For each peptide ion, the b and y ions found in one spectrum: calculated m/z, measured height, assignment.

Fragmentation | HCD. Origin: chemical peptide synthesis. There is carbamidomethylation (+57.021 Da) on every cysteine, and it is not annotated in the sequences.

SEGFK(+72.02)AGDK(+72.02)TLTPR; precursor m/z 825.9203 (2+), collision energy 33
175.119  100 <y1>
217.082  34 <b2>
272.172  31 <y2>
274.103  27 <b3>
373.219  16 <y3>
486.303  15 <y4>
787.467  21 <y6>
959.516  37 <y8>
1030.553  46 <y9>
1064.490  13 <b9>

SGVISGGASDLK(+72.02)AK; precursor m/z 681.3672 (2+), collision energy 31
145.061  10 <b2>
147.113  17 <y1>
218.150  9 <y2>
244.129  76 <b3>
357.213  10 <b4>
418.266  10 <y3>
431.237  1 <y8++>
444.245  14 <b5>
531.350  10 <y4>
646.377  8 <y5>
716.357  3 <b9>
733.409  12 <y6>
804.446  5 <y7>
861.468  14 <y8>
918.489  46 <y9>
944.468  3 <b11>
1005.521  100 <y10>
1118.605  21 <y11>
1217.674  1 <y12>

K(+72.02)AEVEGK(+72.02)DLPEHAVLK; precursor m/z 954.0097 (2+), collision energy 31
147.113  21 <y1>
260.197  17 <y2>
272.160  84 <b2>
359.265  22 <y3>
401.203  100 <b3>
430.302  10 <y4>
500.271  32 <b4>
567.361  26 <y5>
629.314  17 <b5>
686.336  1 <b6>
696.404  1 <y6>
704.378  16 <y12++>
739.362  2 <b12++>
753.912  2 <y13++>
774.881  6 <b13++>
793.457  63 <y7>
818.433  7 <y14++>
824.415  1 <b14++>
886.452  11 <b7>
906.541  14 <y8>
1001.479  6 <b8>
1021.568  28 <y9>
1114.563  12 <b9>
1221.684  9 <y10>
1278.705  50 <y11>
1340.658  1 <b11>
1407.748  30 <y12>
1477.717  9 <b12>
1506.816  14 <y13>
1548.754  3 <b13>
1635.859  5 <y14>
1647.822  1 <b14>
1706.896  5 <y15>

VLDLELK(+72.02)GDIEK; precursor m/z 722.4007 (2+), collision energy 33
147.113  12 <y1>
213.160  34 <b2>
276.155  10 <y2>
328.187  73 <b3>
381.206  3 <y6++>
389.239  18 <y3>
437.748  3 <y7++>
441.271  5 <b4>
504.266  11 <y4>
558.811  2 <y9++>
561.288  66 <y5>
570.313  8 <b5>
683.397  3 <b6>
761.404  59 <y6>
874.488  61 <y7>
1003.531  58 <y8>
1116.615  34 <y9>
1231.642  100 <y10>
1344.726  12 <y11>

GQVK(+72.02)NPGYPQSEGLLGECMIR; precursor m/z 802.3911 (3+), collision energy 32
175.119  82 <y1>
186.087  100 <b2>
285.156  53 <b3>
288.203  32 <y2>
300.161  8 <b5++>
419.243  12 <y3>
485.272  48 <b4>
599.315  45 <b5>
614.801  3 <b11++>
696.367  11 <b6>
753.389  23 <b7>
765.338  70 <y6>
855.403  20 <y15++>
878.422  5 <y7>
903.929  3 <y16++>
916.452  96 <b8>
991.506  12 <y8>
1048.528  35 <y9>
1061.009  11 <y18++>
1141.564  10 <b10>
1177.570  6 <y10>
1228.596  5 <b11>
1414.660  5 <b13>
1527.744  3 <b14>
1709.799  1 <y15>
1806.851  1 <y16>

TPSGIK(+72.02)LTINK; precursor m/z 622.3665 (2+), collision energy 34
147.113  31 <y1>
199.108  46 <b2>
261.156  66 <y2>
286.140  16 <b3>
328.684  3 <b6++>
343.161  17 <b4>
374.240  27 <y3>
385.226  2 <b7++>
394.747  3 <y6++>
435.750  6 <b8++>
451.289  3 <y7++>
456.245  18 <b5>
475.287  47 <y4>
523.316  5 <y9++>
571.843  76 <y10++>
588.372  40 <y5>
656.361  13 <b6>
769.445  15 <b7>
788.488  66 <y6>
870.493  8 <b8>
901.572  14 <y7>
958.593  58 <y8>
1045.625  100 <y9>
1142.678  8 <y10>

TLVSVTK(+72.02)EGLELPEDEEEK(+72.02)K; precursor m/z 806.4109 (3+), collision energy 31
147.113  24 <y1>
215.139  52 <b2>
303.161  19 <y4++>
314.207  24 <b3>
347.229  19 <y2>
425.195  5 <y6++>
476.271  8 <y3>
538.243  64 <y8++>
550.814  3 <b10++>
594.785  8 <y9++>
605.314  9 <y4>
659.306  8 <y10++>
720.403  2 <b13++>
734.357  12 <y5>
842.438  4 <b15++>
849.384  23 <y6>
930.514  5 <b8>
959.462  2 <y15++>
978.426  10 <y7>
987.536  14 <b9>
1075.479  100 <y8>
1158.589  12 <y19++>
1188.563  6 <y9>
1229.662  5 <b11>
1487.711  1 <y12>

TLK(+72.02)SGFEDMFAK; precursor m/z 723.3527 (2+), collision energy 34
147.113  37 <y1>
215.139  82 <b2>
218.150  32 <y2>
365.218  27 <y3>
415.255  30 <b3>
496.259  32 <y4>
611.286  21 <y5>
740.328  19 <y6>
887.397  8 <y7>
944.418  46 <y8>
1031.450  100 <y9>
1231.566  52 <y10>

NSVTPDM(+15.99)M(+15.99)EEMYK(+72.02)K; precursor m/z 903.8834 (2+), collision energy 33
147.113  67 <y1>
202.082  78 <b2>
301.151  95 <b3>
347.229  82 <y2>
402.198  51 <b4>
703.288  100 <y10++>
1405.568  59 <y10>

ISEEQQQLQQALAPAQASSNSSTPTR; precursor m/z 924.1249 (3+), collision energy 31
175.119  19 <y1>
201.123  12 <b2>
330.166  6 <b3>
373.219  40 <y3>
459.209  3 <b4>
474.267  8 <y4>
561.299  8 <y5>
568.271  3 <y11++>
587.267  9 <b5>
648.331  10 <y6>
652.315  31 <y13++>
687.834  1 <y14++>
715.326  7 <b6>
762.374  12 <y7>
843.384  14 <b7>
849.406  19 <y8>
936.438  34 <y9>
956.468  11 <b8>
1007.475  24 <y10>
1084.527  5 <b9>
1135.534  15 <y11>
1206.571  1 <y12>
1212.585  7 <b10>
1283.623  9 <b11>
1285.626  6 <y24++>
1303.624  100 <y13>
1374.661  22 <y14>
1467.744  1 <b13>
1558.782  1 <y16>

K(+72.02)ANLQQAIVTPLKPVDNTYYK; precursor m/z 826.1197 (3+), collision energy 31
147.113  63 <y1>
272.160  89 <b2>
310.176  38 <y2>
386.203  89 <b3>
473.239  5 <y3>
499.287  48 <b4>
500.243  9 <y8++>
564.290  16 <y9++>
627.346  21 <b5>
669.359  20 <y11++>
688.330  27 <y5>
719.882  27 <y12++>
755.405  14 <b6>
769.417  3 <y13++>
803.357  10 <y6>
837.501  9 <b15++>
861.477  17 <y15++>
925.507  17 <y16++>
939.526  21 <b8>
989.536  59 <y17++>
999.478  100 <y8>
1038.594  1 <b9>
1103.099  47 <y19++>
1127.573  3 <y9>
1138.618  43 <y20++>
1139.642  2 <b10>
1240.657  1 <y10>
1337.710  39 <y11>
1438.758  35 <y12>
1537.826  27 <y13>
1650.910  10 <y14>
1721.947  8 <y15>

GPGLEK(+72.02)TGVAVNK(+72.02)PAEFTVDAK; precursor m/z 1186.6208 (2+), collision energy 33
147.113  9 <y1>
155.081  8 <b2>
212.103  17 <b3>
218.150  23 <y2>
325.187  8 <b4>
333.177  19 <y3>
432.245  13 <y4>
454.230  12 <b5>
533.293  21 <y5>
646.330  2 <y11++>
654.346  15 <b6>
680.361  27 <y6>
698.378  8 <b13++>
755.393  11 <b7>
809.404  11 <y7>
812.415  5 <b8>
880.441  3 <y8>
911.483  12 <b9>
977.494  100 <y9>
982.520  9 <b10>
1081.589  8 <b11>
1177.610  22 <y10>
1195.632  5 <b12>
1291.653  28 <y11>
1390.721  14 <y12>
1395.748  10 <b13>
1461.758  33 <y13>
1560.827  5 <y14>
1617.848  19 <y15>
1692.880  2 <b16>
1718.896  13 <y16>
1919.012  5 <y17>

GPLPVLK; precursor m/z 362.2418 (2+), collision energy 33
147.113  38 <y1>
155.081  100 <b2>
228.663  3 <y4++>
260.197  78 <y2>
268.166  5 <b3>
359.265  11 <y3>
456.318  64 <y4>
569.402  16 <y5>

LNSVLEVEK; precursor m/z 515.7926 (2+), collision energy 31
147.113  33 <y1>
228.134  70 <b2>
276.155  28 <y2>
315.166  20 <b3>
358.713  1 <y6++>
375.224  39 <y3>
504.266  26 <y4>
617.350  84 <y5>
716.419  26 <y6>
803.451  100 <y7>
884.472  1 <b8>
917.494  46 <y8>